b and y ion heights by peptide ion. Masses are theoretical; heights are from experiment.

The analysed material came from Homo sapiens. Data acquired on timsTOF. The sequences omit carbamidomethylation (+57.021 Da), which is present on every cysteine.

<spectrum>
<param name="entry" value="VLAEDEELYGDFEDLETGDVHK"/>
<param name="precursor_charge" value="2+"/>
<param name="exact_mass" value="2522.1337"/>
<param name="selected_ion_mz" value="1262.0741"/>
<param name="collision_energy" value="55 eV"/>
<ms2>
<Peak mz="656.336" intensity="75" ann="y6"/>
<Peak mz="657.309" intensity="100" ann="b6"/>
<Peak mz="786.352" intensity="84" ann="b7"/>
<Peak mz="899.436" intensity="44" ann="b8"/>
<Peak mz="1062.499" intensity="56" ann="b9"/>
<Peak mz="1119.521" intensity="14" ann="b10"/>
<Peak mz="1461.649" intensity="60" ann="y13"/>
</ms2>
</spectrum>

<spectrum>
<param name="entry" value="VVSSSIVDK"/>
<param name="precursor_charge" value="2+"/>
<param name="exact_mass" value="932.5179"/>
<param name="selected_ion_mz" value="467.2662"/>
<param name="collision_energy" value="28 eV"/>
<ms2>
<Peak mz="199.144" intensity="26" ann="b2"/>
<Peak mz="262.140" intensity="9" ann="y2"/>
<Peak mz="361.208" intensity="67" ann="y3"/>
<Peak mz="474.292" intensity="24" ann="y4"/>
<Peak mz="561.324" intensity="24" ann="y5"/>
<Peak mz="648.356" intensity="20" ann="y6"/>
<Peak mz="735.388" intensity="100" ann="y7"/>
<Peak mz="834.457" intensity="41" ann="y8"/>
</ms2>
</spectrum>

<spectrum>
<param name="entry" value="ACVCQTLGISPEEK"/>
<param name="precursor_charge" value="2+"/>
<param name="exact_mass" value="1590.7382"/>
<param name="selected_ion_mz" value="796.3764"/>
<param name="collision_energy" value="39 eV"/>
<ms2>
<Peak mz="331.143" intensity="37" ann="b3"/>
<Peak mz="405.198" intensity="53" ann="y3"/>
<Peak mz="491.174" intensity="30" ann="b4"/>
<Peak mz="502.251" intensity="17" ann="y4"/>
<Peak mz="589.283" intensity="96" ann="y5"/>
<Peak mz="619.233" intensity="55" ann="b5"/>
<Peak mz="702.367" intensity="35" ann="y6"/>
<Peak mz="720.280" intensity="43" ann="b6"/>
<Peak mz="759.388" intensity="100" ann="y7"/>
<Peak mz="833.364" intensity="7" ann="b7"/>
<Peak mz="872.472" intensity="53" ann="y8"/>
<Peak mz="973.520" intensity="35" ann="y9"/>
<Peak mz="1003.470" intensity="27" ann="b9"/>
<Peak mz="1090.502" intensity="39" ann="b10"/>
<Peak mz="1101.579" intensity="42" ann="y10"/>
<Peak mz="1261.609" intensity="29" ann="y11"/>
<Peak mz="1360.678" intensity="51" ann="y12"/>
</ms2>
</spectrum>

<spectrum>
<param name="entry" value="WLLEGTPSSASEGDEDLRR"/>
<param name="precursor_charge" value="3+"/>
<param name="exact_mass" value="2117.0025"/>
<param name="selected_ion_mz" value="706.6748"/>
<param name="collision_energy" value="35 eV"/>
<ms2>
<Peak mz="300.171" intensity="27" ann="b2"/>
<Peak mz="344.690" intensity="54" ann="y5²⁺"/>
<Peak mz="413.255" intensity="35" ann="b3"/>
<Peak mz="661.303" intensity="57" ann="y12²⁺"/>
<Peak mz="709.829" intensity="74" ann="y13²⁺"/>
<Peak mz="788.864" intensity="69" ann="y15²⁺"/>
<Peak mz="853.385" intensity="43" ann="y16²⁺"/>
<Peak mz="860.422" intensity="17" ann="y7"/>
<Peak mz="909.927" intensity="100" ann="y17²⁺"/>
<Peak mz="966.469" intensity="80" ann="y18²⁺"/>
<Peak mz="972.453" intensity="32" ann="b18²⁺"/>
<Peak mz="1076.497" intensity="44" ann="y9"/>
<Peak mz="1147.534" intensity="38" ann="y10"/>
</ms2>
</spectrum>

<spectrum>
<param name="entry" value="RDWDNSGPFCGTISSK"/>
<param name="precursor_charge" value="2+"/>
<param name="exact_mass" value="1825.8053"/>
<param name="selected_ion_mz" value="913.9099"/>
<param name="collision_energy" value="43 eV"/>
<ms2>
<Peak mz="321.177" intensity="92" ann="y3"/>
<Peak mz="573.242" intensity="69" ann="b4"/>
<Peak mz="687.284" intensity="100" ann="b5"/>
<Peak mz="774.317" intensity="35" ann="b6"/>
<Peak mz="831.338" intensity="76" ann="b7"/>
<Peak mz="1075.459" intensity="50" ann="b9"/>
<Peak mz="1506.643" intensity="64" ann="b13"/>
</ms2>
</spectrum>

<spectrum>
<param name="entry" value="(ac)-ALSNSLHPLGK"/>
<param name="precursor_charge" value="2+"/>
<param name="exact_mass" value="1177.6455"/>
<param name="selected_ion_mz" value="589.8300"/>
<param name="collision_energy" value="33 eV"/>
<ms2>
<Peak mz="204.134" intensity="85" ann="y2"/>
<Peak mz="227.139" intensity="84" ann="b2"/>
<Peak mz="314.171" intensity="45" ann="b3"/>
<Peak mz="317.218" intensity="40" ann="y3"/>
<Peak mz="414.271" intensity="55" ann="y4"/>
<Peak mz="515.246" intensity="69" ann="b5"/>
<Peak mz="551.330" intensity="50" ann="y5"/>
<Peak mz="628.330" intensity="65" ann="b6"/>
<Peak mz="862.442" intensity="100" ann="b8"/>
<Peak mz="865.489" intensity="33" ann="y8"/>
<Peak mz="975.526" intensity="28" ann="b9"/>
<Peak mz="1032.547" intensity="9" ann="b10"/>
</ms2>
</spectrum>

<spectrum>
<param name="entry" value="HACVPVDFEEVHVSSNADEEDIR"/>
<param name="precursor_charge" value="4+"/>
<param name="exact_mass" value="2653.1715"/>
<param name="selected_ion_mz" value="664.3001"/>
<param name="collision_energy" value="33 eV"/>
<ms2>
<Peak mz="283.131" intensity="19" ann="b5²⁺"/>
<Peak mz="288.203" intensity="57" ann="y2"/>
<Peak mz="369.134" intensity="16" ann="b3"/>
<Peak mz="388.675" intensity="17" ann="y6²⁺"/>
<Peak mz="403.230" intensity="24" ann="y3"/>
<Peak mz="468.202" intensity="100" ann="b4"/>
<Peak mz="532.273" intensity="56" ann="y4"/>
<Peak mz="565.255" intensity="16" ann="b5"/>
<Peak mz="592.756" intensity="19" ann="b10²⁺"/>
<Peak mz="642.290" intensity="43" ann="b11²⁺"/>
<Peak mz="661.315" intensity="32" ann="y5"/>
<Peak mz="664.324" intensity="34" ann="b6"/>
<Peak mz="686.310" intensity="27" ann="y12²⁺"/>
<Peak mz="710.819" intensity="23" ann="b12²⁺"/>
<Peak mz="735.845" intensity="17" ann="y13²⁺"/>
<Peak mz="760.354" intensity="32" ann="b13²⁺"/>
<Peak mz="776.342" intensity="22" ann="y6"/>
<Peak mz="779.350" intensity="21" ann="b7"/>
<Peak mz="803.870" intensity="22" ann="b14²⁺"/>
<Peak mz="847.379" intensity="15" ann="y7"/>
<Peak mz="847.386" intensity="18" ann="b15²⁺"/>
<Peak mz="904.407" intensity="43" ann="b16²⁺"/>
<Peak mz="926.419" intensity="13" ann="b8"/>
<Peak mz="938.421" intensity="22" ann="y16²⁺"/>
<Peak mz="939.926" intensity="20" ann="b17²⁺"/>
<Peak mz="961.422" intensity="20" ann="y8"/>
<Peak mz="995.935" intensity="28" ann="y17²⁺"/>
<Peak mz="997.439" intensity="15" ann="b18²⁺"/>
<Peak mz="1045.469" intensity="12" ann="y18²⁺"/>
<Peak mz="1048.454" intensity="14" ann="y9"/>
<Peak mz="1055.462" intensity="6" ann="b9"/>
<Peak mz="1135.486" intensity="13" ann="y10"/>
<Peak mz="1234.555" intensity="38" ann="y11"/>
<Peak mz="1283.573" intensity="13" ann="b11"/>
</ms2>
</spectrum>

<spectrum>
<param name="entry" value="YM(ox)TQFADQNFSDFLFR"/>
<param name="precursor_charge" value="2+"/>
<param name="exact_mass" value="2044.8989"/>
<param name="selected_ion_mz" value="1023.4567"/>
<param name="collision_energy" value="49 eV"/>
<ms2>
<Peak mz="311.106" intensity="67" ann="b2"/>
<Peak mz="322.187" intensity="89" ann="y2"/>
<Peak mz="435.271" intensity="70" ann="y3"/>
<Peak mz="582.340" intensity="86" ann="y4"/>
<Peak mz="687.281" intensity="90" ann="b5"/>
<Peak mz="697.367" intensity="80" ann="y5"/>
<Peak mz="758.318" intensity="32" ann="b6"/>
<Peak mz="784.399" intensity="58" ann="y6"/>
<Peak mz="873.345" intensity="84" ann="b7"/>
<Peak mz="931.467" intensity="100" ann="y7"/>
<Peak mz="1001.403" intensity="60" ann="b8"/>
<Peak mz="1173.569" intensity="71" ann="y9"/>
<Peak mz="1359.633" intensity="26" ann="y11"/>
</ms2>
</spectrum>

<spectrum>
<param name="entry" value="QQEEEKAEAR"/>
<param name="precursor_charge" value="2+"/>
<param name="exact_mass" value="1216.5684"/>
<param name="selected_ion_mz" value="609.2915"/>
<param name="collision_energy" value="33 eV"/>
<ms2>
<Peak mz="446.236" intensity="9" ann="y4"/>
<Peak mz="574.331" intensity="47" ann="y5"/>
<Peak mz="644.252" intensity="100" ann="b5"/>
<Peak mz="703.373" intensity="47" ann="y6"/>
<Peak mz="832.416" intensity="57" ann="y7"/>
<Peak mz="961.458" intensity="25" ann="y8"/>
<Peak mz="1089.517" intensity="35" ann="y9"/>
</ms2>
</spectrum>

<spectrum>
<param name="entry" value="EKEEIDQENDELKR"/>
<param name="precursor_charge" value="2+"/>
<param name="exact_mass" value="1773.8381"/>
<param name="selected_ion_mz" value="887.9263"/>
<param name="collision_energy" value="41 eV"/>
<ms2>
<Peak mz="387.187" intensity="94" ann="b3"/>
<Peak mz="516.230" intensity="76" ann="b4"/>
<Peak mz="545.341" intensity="66" ann="y4"/>
<Peak mz="629.314" intensity="90" ann="b5"/>
<Peak mz="660.367" intensity="87" ann="y5"/>
<Peak mz="744.341" intensity="75" ann="b6"/>
<Peak mz="903.453" intensity="80" ann="y7"/>
<Peak mz="1115.485" intensity="55" ann="b9"/>
<Peak mz="1146.539" intensity="100" ann="y9"/>
</ms2>
</spectrum>

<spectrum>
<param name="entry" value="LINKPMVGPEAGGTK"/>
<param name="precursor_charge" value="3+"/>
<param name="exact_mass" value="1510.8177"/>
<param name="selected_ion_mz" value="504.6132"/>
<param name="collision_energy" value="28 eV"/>
<ms2>
<Peak mz="248.160" intensity="53" ann="y2"/>
<Peak mz="362.203" intensity="39" ann="y4"/>
<Peak mz="433.241" intensity="55" ann="y5"/>
<Peak mz="522.263" intensity="57" ann="y11²⁺"/>
<Peak mz="562.283" intensity="62" ann="y6"/>
<Peak mz="643.332" intensity="75" ann="y13²⁺"/>
<Peak mz="659.336" intensity="52" ann="y7"/>
<Peak mz="697.407" intensity="74" ann="b6"/>
<Peak mz="699.874" intensity="100" ann="y14²⁺"/>
<Peak mz="716.357" intensity="24" ann="y8"/>
<Peak mz="796.475" intensity="38" ann="b7"/>
<Peak mz="815.426" intensity="53" ann="y9"/>
<Peak mz="853.496" intensity="53" ann="b8"/>
<Peak mz="1043.519" intensity="61" ann="y11"/>
</ms2>
</spectrum>

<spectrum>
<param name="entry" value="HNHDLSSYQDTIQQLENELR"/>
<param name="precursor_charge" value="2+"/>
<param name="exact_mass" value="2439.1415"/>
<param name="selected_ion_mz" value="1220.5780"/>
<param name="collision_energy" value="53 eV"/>
<ms2>
<Peak mz="252.109" intensity="100" ann="b2"/>
<Peak mz="504.195" intensity="70" ann="b4"/>
<Peak mz="531.289" intensity="71" ann="y4"/>
<Peak mz="704.311" intensity="53" ann="b6"/>
<Peak mz="901.474" intensity="65" ann="y7"/>
<Peak mz="1029.532" intensity="63" ann="y8"/>
<Peak mz="1243.664" intensity="12" ann="y10"/>
<Peak mz="1358.691" intensity="43" ann="y11"/>
</ms2>
</spectrum>

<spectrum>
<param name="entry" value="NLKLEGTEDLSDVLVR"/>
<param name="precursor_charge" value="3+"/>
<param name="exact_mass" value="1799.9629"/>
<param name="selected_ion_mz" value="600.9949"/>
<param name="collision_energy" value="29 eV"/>
<ms2>
<Peak mz="301.187" intensity="55" ann="y5²⁺"/>
<Peak mz="356.229" intensity="43" ann="b3"/>
<Peak mz="387.271" intensity="100" ann="y3"/>
<Peak mz="401.245" intensity="39" ann="y7²⁺"/>
<Peak mz="443.237" intensity="54" ann="b8²⁺"/>
<Peak mz="469.313" intensity="36" ann="b4"/>
<Peak mz="486.340" intensity="19" ann="y4"/>
<Peak mz="500.751" intensity="43" ann="b9²⁺"/>
<Peak mz="557.293" intensity="69" ann="b10²⁺"/>
<Peak mz="573.804" intensity="75" ann="y10²⁺"/>
<Peak mz="598.356" intensity="46" ann="b5"/>
<Peak mz="600.809" intensity="47" ann="b11²⁺"/>
<Peak mz="601.367" intensity="65" ann="y5"/>
<Peak mz="655.377" intensity="37" ann="b6"/>
<Peak mz="658.322" intensity="63" ann="b12²⁺"/>
<Peak mz="688.399" intensity="98" ann="y6"/>
<Peak mz="756.425" intensity="43" ann="b7"/>
<Peak mz="801.483" intensity="39" ann="y7"/>
<Peak mz="885.468" intensity="39" ann="b8"/>
<Peak mz="916.510" intensity="43" ann="y8"/>
<Peak mz="1000.495" intensity="53" ann="b9"/>
<Peak mz="1113.579" intensity="6" ann="b10"/>
<Peak mz="1315.638" intensity="20" ann="b12"/>
</ms2>
</spectrum>

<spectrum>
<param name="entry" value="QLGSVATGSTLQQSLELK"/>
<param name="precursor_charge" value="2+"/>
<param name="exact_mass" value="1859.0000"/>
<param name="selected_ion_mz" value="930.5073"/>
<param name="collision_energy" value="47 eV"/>
<ms2>
<Peak mz="260.197" intensity="83" ann="y2"/>
<Peak mz="299.171" intensity="100" ann="b3"/>
<Peak mz="386.203" intensity="50" ann="b4"/>
<Peak mz="389.239" intensity="69" ann="y3"/>
<Peak mz="485.272" intensity="53" ann="b5"/>
<Peak mz="502.324" intensity="52" ann="y4"/>
<Peak mz="556.309" intensity="71" ann="b6"/>
<Peak mz="589.356" intensity="25" ann="y5"/>
<Peak mz="657.357" intensity="21" ann="b7"/>
<Peak mz="717.414" intensity="77" ann="y6"/>
<Peak mz="801.410" intensity="52" ann="b9"/>
<Peak mz="845.473" intensity="54" ann="y7"/>
<Peak mz="958.557" intensity="23" ann="y8"/>
<Peak mz="1203.658" intensity="61" ann="y11"/>
<Peak mz="1304.706" intensity="60" ann="y12"/>
<Peak mz="1375.743" intensity="41" ann="y13"/>
</ms2>
</spectrum>